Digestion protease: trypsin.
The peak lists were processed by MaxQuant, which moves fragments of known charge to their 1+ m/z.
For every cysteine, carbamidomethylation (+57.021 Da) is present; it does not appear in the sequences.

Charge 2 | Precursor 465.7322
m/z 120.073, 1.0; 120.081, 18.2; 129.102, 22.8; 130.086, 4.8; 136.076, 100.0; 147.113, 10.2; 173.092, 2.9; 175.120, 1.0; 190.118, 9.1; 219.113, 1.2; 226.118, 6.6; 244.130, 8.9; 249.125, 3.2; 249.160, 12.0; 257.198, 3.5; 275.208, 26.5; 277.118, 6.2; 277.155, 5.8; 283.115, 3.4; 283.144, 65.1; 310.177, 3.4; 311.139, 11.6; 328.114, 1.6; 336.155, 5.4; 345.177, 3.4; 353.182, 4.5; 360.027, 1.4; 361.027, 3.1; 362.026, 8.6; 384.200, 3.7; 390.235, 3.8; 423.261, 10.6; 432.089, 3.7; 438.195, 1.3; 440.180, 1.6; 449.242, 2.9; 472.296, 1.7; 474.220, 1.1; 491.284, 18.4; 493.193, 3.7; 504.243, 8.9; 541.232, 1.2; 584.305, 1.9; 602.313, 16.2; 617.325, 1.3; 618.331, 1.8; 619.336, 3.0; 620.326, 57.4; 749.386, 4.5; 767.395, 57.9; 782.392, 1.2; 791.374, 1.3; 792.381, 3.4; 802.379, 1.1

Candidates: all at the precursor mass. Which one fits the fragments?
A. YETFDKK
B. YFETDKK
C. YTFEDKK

Which one? B, YFETDKK. Per candidate, the matched b and y ions number 6 for A, 10 for B and 6 for C.

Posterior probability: 0.99
Fragment ions:
120.081  F immonium
129.102  y1-H2O
130.086  y1-NH3
136.076  Y immonium
147.113  y1
244.130  int(DK)
249.125  int(FE-CO)
257.198  y2-H2O
275.208  y2
277.118  int(FE)
283.144  a2
311.139  b2
345.177  int(TDK)
384.200  y6²⁺
390.235  y3
440.180  b3
474.220  int(ETDK)
491.284  y4
493.193  int(FETD)
541.232  b4
602.313  y5-H2O
620.326  y5
749.386  y6-H2O
767.395  y6